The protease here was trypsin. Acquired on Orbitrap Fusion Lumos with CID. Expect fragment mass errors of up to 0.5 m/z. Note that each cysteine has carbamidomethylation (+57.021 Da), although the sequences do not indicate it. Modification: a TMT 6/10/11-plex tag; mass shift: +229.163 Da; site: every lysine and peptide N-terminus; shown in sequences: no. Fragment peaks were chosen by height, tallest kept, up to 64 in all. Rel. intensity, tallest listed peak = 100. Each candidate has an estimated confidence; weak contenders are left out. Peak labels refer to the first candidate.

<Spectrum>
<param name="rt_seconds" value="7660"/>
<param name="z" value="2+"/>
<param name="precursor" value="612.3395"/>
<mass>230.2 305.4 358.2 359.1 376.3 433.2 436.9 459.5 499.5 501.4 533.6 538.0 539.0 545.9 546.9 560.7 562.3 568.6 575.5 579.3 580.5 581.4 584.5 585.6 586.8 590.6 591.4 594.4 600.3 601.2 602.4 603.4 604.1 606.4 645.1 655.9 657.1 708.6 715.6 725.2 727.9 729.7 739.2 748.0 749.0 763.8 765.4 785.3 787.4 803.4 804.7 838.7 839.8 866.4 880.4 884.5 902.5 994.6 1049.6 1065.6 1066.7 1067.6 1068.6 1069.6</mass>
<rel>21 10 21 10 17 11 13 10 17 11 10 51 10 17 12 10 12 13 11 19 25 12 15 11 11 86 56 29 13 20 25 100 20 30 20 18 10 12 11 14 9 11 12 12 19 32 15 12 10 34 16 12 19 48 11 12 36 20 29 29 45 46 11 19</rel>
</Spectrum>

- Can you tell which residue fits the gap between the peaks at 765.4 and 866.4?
  The gap amounts to 101.0; the matching residue is threonine (T) at residue mass 101.0.

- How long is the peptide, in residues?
  The peptide has 8 residues.

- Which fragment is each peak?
  358.2 b1, 562.3 y5-NH3, 579.3 y5, 603.4 parent-H2O++, 765.4 y6, 785.3 b5-H2O, 803.4 b5, 866.4 y7, 884.5 b6-H2O, 902.5 b6, 1049.6 b7

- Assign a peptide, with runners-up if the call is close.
  QTWGTVFR 0.99

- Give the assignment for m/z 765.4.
  For m/z 765.4, the assignment is y6: the last 6 residues (WGTVFR), charge 1+.